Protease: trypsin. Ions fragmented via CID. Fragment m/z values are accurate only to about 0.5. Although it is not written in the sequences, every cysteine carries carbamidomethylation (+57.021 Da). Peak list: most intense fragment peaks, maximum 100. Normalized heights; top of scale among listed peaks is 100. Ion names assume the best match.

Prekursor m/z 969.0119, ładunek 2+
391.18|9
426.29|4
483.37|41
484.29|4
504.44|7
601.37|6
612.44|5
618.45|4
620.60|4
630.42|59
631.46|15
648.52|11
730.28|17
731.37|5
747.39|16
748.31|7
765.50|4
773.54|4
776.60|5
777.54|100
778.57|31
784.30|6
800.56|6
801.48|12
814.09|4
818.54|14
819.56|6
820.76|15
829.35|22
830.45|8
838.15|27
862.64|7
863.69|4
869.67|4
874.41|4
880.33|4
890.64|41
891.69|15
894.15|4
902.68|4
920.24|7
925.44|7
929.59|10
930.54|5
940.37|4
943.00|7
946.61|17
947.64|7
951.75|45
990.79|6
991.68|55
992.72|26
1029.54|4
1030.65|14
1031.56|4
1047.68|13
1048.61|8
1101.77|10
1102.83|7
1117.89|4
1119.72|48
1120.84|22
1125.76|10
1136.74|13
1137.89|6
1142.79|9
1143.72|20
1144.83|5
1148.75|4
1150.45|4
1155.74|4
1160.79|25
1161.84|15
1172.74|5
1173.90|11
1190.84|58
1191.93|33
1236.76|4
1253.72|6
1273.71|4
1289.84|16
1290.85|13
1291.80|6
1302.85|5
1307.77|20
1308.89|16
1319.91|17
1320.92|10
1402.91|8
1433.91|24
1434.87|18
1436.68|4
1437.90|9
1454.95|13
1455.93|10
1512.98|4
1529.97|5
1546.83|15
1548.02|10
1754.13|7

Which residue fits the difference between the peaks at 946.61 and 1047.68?
Gap of 101.07 observed, consistent with residue mass 101.05 for threonine (T).

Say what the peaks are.
ion	m/z
y4	426.29
y5 +G	483.37
y6 +F	630.42
y7 +F	777.54
y8 +L	890.64
y9 +T	991.68
y10 +Q	1119.72
y11 +A	1190.84
y12 +E	1319.91
y13 +N	1433.91
y14 +L	1546.83
y15++ +Q	838.15
b3 +VYQ	391.18
b4 +L	504.44
b5 +N	618.45
b6 +E	747.39
b7 +A	818.54
b8 +Q	946.61
b9 +T	1047.68
b10 +L	1160.79
b11 +F	1307.77
b12 +F	1454.95
y6-H2O	612.44
y10-H2O	1101.77
y11-H2O	1172.74
y12-NH3	1302.85
y14-NH3	1529.97
b5-NH3	601.37
b7-H2O	800.56
b7-NH3	801.48
b8-NH3	929.59
b9-H2O	1029.54
b9-NH3	1030.65
b10-H2O	1142.79
b10-NH3	1143.72
b11-H2O	1289.84
b12-NH3	1437.90
y5 iso1	484.29
y6 iso1	631.46
b6 iso1	748.31
y7 iso1	778.57
b7 iso1	819.56
y8 iso1	891.69
b8-NH3 iso1	930.54
b8 iso1	947.64
y9 iso1	992.72
b9-NH3 iso1	1031.56
b9 iso1	1048.61
y10-H2O iso1	1102.83
y10 iso1	1120.84
b10-NH3 iso1	1144.83
b10 iso1	1161.84
y11 iso1	1191.93
b11-H2O iso1	1290.85
b11 iso1	1308.89
y12 iso1	1320.92
y13 iso1	1434.87
b12 iso1	1455.93
y14 iso1	1548.02

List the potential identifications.
VYQLNEAQTLFFGGLAR[Label:13C(6)15N(4)], probability 0.99

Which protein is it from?
Uncharacterized protein (NWMN_1499, A0A0H3K8U2), residues 248 to 264.

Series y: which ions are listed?
y4, y5, y6, y7, y8, y9, y10, y11, y12, y13, y14 and y15.